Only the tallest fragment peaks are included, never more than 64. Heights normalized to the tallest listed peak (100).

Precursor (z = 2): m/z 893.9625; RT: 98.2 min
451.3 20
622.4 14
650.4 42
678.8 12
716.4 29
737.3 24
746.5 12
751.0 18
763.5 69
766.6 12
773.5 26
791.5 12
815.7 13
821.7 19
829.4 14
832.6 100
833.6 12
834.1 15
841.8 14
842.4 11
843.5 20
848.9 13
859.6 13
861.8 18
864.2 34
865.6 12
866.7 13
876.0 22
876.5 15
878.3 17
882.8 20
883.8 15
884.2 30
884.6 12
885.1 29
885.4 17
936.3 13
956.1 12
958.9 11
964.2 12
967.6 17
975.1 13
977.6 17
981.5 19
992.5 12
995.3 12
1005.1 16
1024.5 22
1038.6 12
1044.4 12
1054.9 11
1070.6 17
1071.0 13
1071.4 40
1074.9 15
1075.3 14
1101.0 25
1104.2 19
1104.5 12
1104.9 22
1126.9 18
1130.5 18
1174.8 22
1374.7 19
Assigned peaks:
  1024.5 y10
  650.4 b3
  763.5 b4
  1174.8 b8
  1374.7 b10
  622.4 a3
Proposed sequence: (+304.21)-TMLLQPGESLGSYS - 45%
Observed mass: 1785.910 Da

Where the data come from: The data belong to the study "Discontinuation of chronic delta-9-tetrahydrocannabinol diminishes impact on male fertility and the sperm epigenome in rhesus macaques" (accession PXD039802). Organism: Macaca mulatta. The sample: run type: fraction series; material: seminal fluid; mixed conditions: pre-THC, moderate THC, heavy THC and post-discontinuation samples plus pooled reference. enzyme=trypsin. The peptides were measured on Orbitrap Fusion. Fragments were measured at unit resolution, so match them within 0.5 m/z.